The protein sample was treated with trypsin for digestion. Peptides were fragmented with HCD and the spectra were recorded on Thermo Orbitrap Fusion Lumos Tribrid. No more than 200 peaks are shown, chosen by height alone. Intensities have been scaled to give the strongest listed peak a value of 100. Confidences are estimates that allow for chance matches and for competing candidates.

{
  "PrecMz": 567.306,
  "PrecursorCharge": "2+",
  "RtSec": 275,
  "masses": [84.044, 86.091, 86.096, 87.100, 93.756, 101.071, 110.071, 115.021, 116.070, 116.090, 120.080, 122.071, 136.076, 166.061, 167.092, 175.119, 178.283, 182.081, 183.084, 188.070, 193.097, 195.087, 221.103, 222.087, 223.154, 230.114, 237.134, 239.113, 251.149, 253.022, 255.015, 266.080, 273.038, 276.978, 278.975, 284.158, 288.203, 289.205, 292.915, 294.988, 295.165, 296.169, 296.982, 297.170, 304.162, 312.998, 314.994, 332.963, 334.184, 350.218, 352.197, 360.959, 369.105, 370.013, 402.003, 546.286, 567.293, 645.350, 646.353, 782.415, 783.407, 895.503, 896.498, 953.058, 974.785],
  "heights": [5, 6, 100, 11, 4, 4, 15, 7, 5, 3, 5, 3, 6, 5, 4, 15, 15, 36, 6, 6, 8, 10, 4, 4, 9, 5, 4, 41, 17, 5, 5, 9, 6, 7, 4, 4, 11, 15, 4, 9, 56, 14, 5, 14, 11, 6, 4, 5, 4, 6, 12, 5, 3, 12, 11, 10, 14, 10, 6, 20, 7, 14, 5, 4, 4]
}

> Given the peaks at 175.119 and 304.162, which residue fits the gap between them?
Spacing 129.043 -> glutamate (E), residue mass 129.043.

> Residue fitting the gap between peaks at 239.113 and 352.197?
The step is 113.084; leucine or isoleucine (L/I) has residue mass 113.084 and matches it.

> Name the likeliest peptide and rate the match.
THLHVIEER (prob. 0.99)

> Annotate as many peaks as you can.
ion	m/z
y1	175.119
y2	304.162
y4	546.286
y5	645.350
y6	782.415
y7	895.503
b2	239.113
b3	352.197
b2-18	221.103
b3-18	334.184
LHV internal	350.218
imm. E-18	84.044
imm. L/I	86.096
imm. H	110.071
imm. L/I 13C	87.100
y5 13C	646.353
y7 13C	896.498

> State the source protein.
Amyloid beta precursor like protein 2 (APLP2, Q06481), residues 531 to 539.

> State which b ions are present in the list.
b2 and b3.

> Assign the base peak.
For m/z 86.096, the assignment is imm. L/I: the immonium ion of leucine or isoleucine.

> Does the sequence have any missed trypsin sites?
None were missed.